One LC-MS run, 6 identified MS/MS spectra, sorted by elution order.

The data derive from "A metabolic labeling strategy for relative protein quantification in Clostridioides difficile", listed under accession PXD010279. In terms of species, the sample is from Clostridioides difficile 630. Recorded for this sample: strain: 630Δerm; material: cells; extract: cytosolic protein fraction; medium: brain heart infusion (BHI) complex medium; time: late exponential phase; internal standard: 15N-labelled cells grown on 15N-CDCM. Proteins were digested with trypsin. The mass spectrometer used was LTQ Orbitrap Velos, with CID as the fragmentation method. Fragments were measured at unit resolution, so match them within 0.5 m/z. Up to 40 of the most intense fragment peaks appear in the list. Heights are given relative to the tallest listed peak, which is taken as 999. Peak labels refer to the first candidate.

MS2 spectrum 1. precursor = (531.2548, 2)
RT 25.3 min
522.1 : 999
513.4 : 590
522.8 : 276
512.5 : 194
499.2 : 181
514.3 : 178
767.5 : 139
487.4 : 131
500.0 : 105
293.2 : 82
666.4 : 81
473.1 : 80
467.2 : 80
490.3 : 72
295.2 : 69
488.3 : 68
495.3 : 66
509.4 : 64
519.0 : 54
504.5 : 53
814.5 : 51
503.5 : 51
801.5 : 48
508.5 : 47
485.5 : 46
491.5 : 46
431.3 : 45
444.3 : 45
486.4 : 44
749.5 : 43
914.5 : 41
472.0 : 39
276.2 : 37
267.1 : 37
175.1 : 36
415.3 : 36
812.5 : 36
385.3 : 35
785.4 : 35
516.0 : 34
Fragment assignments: 666.4 is y6; 767.5 is y7 +T; 914.5 is y8 +F; 295.2 is b2 +M(+15.99)F; 276.2 is y2-H2O; 749.5 is y7-H2O; 267.1 is a2; 522.1 is prec-H2O^2
Candidates:
#1 M(+15.99)FTTTAVM(+15.99)K (prob. 90%)
Mods: oxidation on M1 and oxidation on M8; Molecular formula: C45H76N10O15S2; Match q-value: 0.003

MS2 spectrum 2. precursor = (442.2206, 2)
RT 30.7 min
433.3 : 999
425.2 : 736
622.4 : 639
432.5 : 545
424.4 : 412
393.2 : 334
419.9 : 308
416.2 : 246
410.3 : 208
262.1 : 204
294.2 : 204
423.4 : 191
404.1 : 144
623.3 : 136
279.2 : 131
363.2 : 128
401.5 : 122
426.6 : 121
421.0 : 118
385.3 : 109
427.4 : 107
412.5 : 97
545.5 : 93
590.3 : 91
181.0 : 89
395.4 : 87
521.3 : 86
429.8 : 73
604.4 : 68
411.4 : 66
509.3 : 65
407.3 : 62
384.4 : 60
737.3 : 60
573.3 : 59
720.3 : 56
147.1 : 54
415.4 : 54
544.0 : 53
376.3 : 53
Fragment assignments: 147.1 is y1 +K; 294.2 is y2 +F; 407.3 is y3 +I; 521.3 is y4 +N; 622.4 is y5 +T; 385.3 is y6^2 +M(+15.99); 262.1 is b2 +NM(+15.99); 363.2 is b3 +T; 590.3 is b5 +NI; 737.3 is b6 +F; 604.4 is y5-H2O; 376.3 is y6-H2O^2; 573.3 is b5-NH3; 720.3 is b6-NH3; 433.3 is prec-H2O^2; 623.3 is y5 13C
Candidates:
#1 NM(+15.99)TNIFK (prob. 99%)
Mods: oxidation on M2; Molecular formula: C38H62N10O12S; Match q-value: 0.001

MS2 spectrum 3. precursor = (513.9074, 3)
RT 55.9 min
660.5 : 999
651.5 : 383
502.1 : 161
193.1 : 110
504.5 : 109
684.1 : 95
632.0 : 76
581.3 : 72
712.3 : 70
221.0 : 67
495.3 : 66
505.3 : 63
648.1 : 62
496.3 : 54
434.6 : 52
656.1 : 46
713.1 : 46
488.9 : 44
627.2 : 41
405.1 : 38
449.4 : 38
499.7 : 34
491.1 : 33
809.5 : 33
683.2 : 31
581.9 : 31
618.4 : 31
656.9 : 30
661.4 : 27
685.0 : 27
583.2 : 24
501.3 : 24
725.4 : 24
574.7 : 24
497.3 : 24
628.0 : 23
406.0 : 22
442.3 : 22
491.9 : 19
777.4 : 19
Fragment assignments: 442.3 is y7^2; 581.3 is y9^2 +YD; 632.0 is y10^2 +T; 660.5 is y11^2 +G; 221.0 is b2 +GY; 651.5 is y11-H2O^2; 193.1 is a2
Candidates:
#1 GYGTYDLSEEHLR (prob. 99%)
Mods: none; Molecular formula: C67H98N18O24; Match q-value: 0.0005

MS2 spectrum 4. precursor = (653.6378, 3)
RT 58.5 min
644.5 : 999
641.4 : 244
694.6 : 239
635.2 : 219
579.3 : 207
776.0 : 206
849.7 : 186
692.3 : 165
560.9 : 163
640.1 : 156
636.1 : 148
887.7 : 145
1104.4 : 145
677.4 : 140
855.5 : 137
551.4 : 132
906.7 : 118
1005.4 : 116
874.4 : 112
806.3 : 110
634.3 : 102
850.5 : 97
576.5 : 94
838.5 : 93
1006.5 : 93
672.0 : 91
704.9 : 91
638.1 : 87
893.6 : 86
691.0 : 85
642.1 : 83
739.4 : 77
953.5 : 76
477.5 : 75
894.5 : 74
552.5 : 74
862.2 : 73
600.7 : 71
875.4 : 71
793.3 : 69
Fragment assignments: 579.3 is y5; 692.3 is y6 +L; 855.5 is y7 +Y; 862.2 is b8; 1104.4 is b10 +IE; 634.3 is b11^2 +Y; 691.0 is b12^2 +L; 739.4 is b13-H2O^2
Candidates:
#1 AIEQGM(+15.99)SEIEYLDGM(+15.99)IK (prob. 90%)
Mods: oxidation on M6 and oxidation on M15; Molecular formula: C83H135N19O31S2; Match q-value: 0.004

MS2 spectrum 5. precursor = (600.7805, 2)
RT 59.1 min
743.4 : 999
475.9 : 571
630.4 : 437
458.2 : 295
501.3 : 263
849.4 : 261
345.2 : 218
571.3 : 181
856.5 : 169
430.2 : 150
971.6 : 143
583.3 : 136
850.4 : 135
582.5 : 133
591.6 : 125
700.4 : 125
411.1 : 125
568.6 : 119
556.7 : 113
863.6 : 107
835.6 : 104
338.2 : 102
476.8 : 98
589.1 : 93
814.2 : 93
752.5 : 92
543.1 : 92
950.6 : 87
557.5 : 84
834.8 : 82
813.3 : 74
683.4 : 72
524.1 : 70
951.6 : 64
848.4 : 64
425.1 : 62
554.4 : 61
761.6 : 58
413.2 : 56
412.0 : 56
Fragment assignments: 338.2 is y2 +YR; 501.3 is y3 +Y; 630.4 is y4 +E; 743.4 is y5 +L; 856.5 is y6 +I; 971.6 is y7 +D; 345.2 is b3 +DND; 458.2 is b4 +I; 571.3 is b5 +L; 700.4 is b6 +E; 554.4 is b5-NH3; 683.4 is b6-NH3; 430.2 is a4
Candidates:
#1 DNDILEYYR (prob. 99%)
Mods: none; Molecular formula: C53H77N13O19; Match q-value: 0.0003

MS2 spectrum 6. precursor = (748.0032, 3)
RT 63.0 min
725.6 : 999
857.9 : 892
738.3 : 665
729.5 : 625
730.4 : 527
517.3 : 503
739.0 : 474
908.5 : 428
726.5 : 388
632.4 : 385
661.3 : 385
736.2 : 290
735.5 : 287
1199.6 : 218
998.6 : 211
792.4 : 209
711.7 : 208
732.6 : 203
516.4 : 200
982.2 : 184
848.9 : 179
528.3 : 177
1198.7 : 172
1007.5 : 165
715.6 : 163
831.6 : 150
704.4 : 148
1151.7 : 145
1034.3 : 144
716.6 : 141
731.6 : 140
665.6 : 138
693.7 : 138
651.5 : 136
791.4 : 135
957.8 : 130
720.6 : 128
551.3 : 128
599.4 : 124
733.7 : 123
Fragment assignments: 661.3 is y6; 792.4 is y7 +M; 857.9 is y15^2; 908.5 is y16^2 +T; 957.8 is y17^2 +V; 1007.5 is y18^2 +V; 528.3 is b5; 725.6 is b13^2; 791.4 is b14^2 +M; 1034.3 is b19^2; 998.6 is y18-H2O^2; 982.2 is b18-H2O^2
Candidates:
#1 VEVVTPEDYM(+15.99)GDVMGDLNSR (prob. 85%)
#2 anything else (prob. 15%)
Mods: oxidation on M10; Molecular formula: C93H148N24O36S2; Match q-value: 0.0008